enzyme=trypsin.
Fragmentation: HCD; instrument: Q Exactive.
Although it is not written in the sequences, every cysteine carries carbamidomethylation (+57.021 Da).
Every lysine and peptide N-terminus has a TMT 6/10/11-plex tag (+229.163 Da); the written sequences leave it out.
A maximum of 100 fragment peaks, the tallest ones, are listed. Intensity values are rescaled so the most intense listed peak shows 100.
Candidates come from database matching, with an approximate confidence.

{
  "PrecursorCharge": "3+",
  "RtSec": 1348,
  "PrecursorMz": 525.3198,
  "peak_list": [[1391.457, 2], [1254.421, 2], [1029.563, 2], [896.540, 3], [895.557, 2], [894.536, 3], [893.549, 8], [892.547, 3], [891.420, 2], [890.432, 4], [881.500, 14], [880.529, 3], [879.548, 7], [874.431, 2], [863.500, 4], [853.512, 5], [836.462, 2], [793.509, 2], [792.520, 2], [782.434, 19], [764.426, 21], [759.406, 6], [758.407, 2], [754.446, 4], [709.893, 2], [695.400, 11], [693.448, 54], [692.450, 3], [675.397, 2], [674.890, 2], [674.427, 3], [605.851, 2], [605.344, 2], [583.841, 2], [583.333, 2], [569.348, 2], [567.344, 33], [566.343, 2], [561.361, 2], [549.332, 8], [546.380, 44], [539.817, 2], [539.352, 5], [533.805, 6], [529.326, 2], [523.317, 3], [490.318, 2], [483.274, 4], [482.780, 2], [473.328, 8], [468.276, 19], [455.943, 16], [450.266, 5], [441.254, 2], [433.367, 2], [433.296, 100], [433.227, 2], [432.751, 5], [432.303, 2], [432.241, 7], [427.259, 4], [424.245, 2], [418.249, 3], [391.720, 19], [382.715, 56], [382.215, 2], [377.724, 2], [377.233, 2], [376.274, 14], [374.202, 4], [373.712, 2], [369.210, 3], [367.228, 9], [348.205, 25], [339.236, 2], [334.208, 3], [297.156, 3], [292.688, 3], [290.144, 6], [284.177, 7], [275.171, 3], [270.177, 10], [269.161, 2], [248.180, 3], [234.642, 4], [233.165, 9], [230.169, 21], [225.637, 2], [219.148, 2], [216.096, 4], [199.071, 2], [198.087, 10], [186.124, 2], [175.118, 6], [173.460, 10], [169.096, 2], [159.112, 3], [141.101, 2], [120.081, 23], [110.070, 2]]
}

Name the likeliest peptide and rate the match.
HTVQSVFLGK
Probability correct: 0.99
Other contenders: none

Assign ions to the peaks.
[(376.274, "y1"), (433.296, "y2"), (546.380, "y3"), (693.448, "y4"), (792.520, "y5"), (879.548, "y6"), (367.228, "b1"), (468.276, "b2"), (234.642, "b2^2"), (567.344, "b3"), (284.177, "b3^2"), (695.400, "b4"), (348.205, "b4^2"), (782.434, "b5"), (391.720, "b5^2"), (881.500, "b6"), (441.254, "b6^2"), (450.266, "b2-18"), (225.637, "b2-18^2"), (549.332, "b3-18"), (275.171, "b3-18^2"), (764.426, "b5-18"), (382.715, "b5-18^2"), (863.500, "b6-18"), (339.236, "a1"), (539.352, "a3"), (853.512, "a6"), (198.087, "internal QS-18"), (216.096, "internal QS"), (110.070, "H immonium"), (120.081, "F immonium"), (230.169, "cleaved tag")]

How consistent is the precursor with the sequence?
The calculated value is m/z 525.3204, and the resulting error is -1.1 ppm.